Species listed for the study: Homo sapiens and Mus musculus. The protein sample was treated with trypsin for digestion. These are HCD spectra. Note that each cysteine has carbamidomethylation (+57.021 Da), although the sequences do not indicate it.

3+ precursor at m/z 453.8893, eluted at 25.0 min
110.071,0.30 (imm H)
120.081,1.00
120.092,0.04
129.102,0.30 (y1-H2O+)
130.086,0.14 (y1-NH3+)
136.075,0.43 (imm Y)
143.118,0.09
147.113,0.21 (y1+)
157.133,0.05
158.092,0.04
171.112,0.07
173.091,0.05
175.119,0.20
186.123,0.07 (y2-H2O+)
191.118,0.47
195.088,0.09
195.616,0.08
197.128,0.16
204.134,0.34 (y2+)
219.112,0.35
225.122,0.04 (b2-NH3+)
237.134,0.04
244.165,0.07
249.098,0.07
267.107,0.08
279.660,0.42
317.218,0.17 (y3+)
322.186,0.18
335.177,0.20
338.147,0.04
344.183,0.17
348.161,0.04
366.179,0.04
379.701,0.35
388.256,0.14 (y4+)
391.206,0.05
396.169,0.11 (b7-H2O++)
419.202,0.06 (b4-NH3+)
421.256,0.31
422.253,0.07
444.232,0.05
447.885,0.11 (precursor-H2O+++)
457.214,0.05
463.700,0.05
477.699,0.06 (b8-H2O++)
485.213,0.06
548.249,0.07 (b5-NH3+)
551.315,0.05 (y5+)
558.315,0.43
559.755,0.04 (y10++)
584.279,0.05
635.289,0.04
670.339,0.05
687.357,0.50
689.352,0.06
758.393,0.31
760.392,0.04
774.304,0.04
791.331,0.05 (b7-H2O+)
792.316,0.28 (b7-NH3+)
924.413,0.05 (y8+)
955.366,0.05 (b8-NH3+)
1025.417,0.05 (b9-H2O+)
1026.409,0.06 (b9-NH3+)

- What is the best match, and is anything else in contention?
  QLGHEEDYALGK (confidence 99%)
Likely interfering peptide: FAEHVFR (2+, m/z 453.23): y1+ 175.12, b2+ 219.11, y2+ 322.19, y3+ 421.26, b4+ 485.21, y4+ 558.32, b5+ 584.28, y5+ 687.36, y6+ 758.39